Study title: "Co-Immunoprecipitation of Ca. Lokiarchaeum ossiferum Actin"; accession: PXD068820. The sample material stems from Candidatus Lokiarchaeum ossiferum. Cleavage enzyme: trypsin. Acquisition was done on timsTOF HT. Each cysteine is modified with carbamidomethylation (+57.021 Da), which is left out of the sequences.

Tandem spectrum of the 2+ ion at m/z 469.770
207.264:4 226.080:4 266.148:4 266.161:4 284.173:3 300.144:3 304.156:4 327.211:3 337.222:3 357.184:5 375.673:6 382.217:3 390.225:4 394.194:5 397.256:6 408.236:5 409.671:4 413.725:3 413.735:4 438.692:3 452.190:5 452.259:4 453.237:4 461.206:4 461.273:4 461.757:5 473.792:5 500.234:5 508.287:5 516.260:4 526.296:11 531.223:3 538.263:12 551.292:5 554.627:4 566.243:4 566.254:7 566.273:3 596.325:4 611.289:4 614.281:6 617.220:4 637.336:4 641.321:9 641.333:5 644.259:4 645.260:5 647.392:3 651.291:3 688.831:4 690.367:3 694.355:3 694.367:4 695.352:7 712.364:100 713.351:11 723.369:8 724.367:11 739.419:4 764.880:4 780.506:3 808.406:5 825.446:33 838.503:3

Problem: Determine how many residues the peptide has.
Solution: 8 amino acid residues.

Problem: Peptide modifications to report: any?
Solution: Negative.

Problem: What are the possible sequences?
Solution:
* LLADELHK (near certain, 99%)

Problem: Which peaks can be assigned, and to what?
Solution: {"284.173": "y2 +HK", "397.256": "y3 +L", "526.296": "y4 +E", "641.321": "y5 +D", "712.364": "y6 +A", "825.446": "y7 +L", "266.161": "y2-H2O", "508.287": "y4-H2O", "694.355": "y6-H2O", "808.406": "y7-NH3"}

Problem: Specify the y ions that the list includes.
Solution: y2, y3, y4, y5, y6 and y7.

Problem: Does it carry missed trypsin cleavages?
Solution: No missed sites.